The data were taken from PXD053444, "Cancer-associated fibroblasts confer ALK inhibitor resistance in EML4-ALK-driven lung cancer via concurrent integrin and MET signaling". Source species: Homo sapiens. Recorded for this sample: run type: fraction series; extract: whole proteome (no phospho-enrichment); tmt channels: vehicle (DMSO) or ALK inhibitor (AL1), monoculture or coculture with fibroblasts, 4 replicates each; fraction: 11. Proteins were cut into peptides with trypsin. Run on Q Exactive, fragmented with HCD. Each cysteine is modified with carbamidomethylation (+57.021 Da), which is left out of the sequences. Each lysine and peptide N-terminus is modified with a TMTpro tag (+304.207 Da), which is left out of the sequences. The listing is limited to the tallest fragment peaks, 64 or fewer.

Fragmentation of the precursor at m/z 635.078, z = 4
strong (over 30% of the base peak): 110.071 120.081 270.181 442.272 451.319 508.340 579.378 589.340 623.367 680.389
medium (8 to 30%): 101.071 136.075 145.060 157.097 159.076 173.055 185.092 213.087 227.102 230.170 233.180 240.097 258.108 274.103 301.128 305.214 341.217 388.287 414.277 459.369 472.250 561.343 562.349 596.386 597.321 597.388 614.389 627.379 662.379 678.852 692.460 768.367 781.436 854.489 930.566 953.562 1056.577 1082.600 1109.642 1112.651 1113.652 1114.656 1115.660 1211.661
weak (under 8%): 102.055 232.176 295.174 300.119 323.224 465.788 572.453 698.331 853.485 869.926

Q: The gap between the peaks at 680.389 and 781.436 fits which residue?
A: The interval measures 101.047 and matches threonine (T), residue mass 101.048.

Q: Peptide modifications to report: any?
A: The answer is no.

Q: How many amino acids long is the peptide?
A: 18 residues.

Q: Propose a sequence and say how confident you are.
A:
1. HFPEAGIHYPDSTTGDGK [very high, 99%]

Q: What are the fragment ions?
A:
ion	m/z
y2	508.34
y1	451.32
b1	442.27
H immonium	110.07
F immonium	120.08
y4	680.39
b2	589.34
y3	623.37
cleaved tag	305.21
b8^2+	597.32
internal GD	173.06
internal TG	159.08
y5	781.44
internal PD	213.09
internal EAG	258.11
internal PE	227.10
b7	1056.58
Y immonium	136.08
b9^2+	678.85
y4-18	662.38
a1	414.28
internal PD-28	185.09
internal EAG-18	240.10
a2	561.34
internal TGD	274.10
internal HY	301.13
b6^2+	472.25
internal GD-28	145.06
E immonium	102.06
internal PDS	300.12
b2^2+	295.17
b13-18^2+	869.93

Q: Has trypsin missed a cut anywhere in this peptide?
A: No missed cleavages.

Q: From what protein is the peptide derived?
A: NADH dehydrogenase [ubiquinone] 1 alpha subcomplex subunit 10, mitochondrial (NDUFA10, O95299), residues 85 to 102.